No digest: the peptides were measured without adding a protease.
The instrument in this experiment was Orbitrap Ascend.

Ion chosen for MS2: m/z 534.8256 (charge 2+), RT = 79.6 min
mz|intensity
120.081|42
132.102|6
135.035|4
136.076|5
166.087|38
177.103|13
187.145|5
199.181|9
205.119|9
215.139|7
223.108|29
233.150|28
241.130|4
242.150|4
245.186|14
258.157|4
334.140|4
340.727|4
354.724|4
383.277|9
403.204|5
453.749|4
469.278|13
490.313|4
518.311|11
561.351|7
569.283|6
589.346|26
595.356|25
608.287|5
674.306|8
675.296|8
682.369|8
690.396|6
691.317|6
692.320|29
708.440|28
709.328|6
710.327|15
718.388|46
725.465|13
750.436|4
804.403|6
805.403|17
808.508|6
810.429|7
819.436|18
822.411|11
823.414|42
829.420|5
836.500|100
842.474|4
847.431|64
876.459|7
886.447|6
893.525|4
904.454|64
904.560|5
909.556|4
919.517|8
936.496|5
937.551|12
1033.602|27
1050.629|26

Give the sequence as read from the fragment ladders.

Taking the precursor at m/z 534.8256 with its charge of 2+, we get a neutral mass of 1067.637 Da.

y series, read from the C-terminus, starting from water plus a proton (19.018):
y1 132.102: +113.084 = L/I
y2 233.150: +101.048 = T
y? 842.474: +609.324 = a gap that this step does not resolve
How far from the last y ion to MH+? 226.17 = maybe L/I + L/I

b series | from N-terminus | start H+ (1.007):
b? 383.277: +382.270 = a gap that this step does not resolve
b? 595.356: +212.079 = a gap that fits D + P (order open)
b? 708.440: +113.084 = L/I
b? 836.500: +128.060 = Q
b? 937.551: +101.051 = T
Interval from the last b ion to the full peptide (MH+ less H2O): 113.08 = L/I

b 383.277 plus y 842.474 differs from the neutral mass plus two protons by 156.10 = R

Reading, N- to C-terminus: (226.17 Da)R(212.079 Da)LQTL (unresolved stretches are given as masses). L stands for leucine or isoleucine, which have the same mass.

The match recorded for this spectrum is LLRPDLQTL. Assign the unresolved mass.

226.17 Da is LL, whose residues add up to 226.168.
212.079 Da is PD, whose residues add up to 212.080.
Peptide mass: 1067.634 Da (calculated).

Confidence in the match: 99%
Assignments: 132.102 [y1] | 199.181 [a2] | 215.139 [y2-H2O] | 233.150 [y2] | 354.724 [b6^2] | 383.277 [b3] | 469.278 [b8^2] | 595.356 [b5] | 708.440 [b6] | 808.508 [a7] | 836.500 [b7] | 842.474 [y7] | 909.556 [a8] | 937.551 [b8]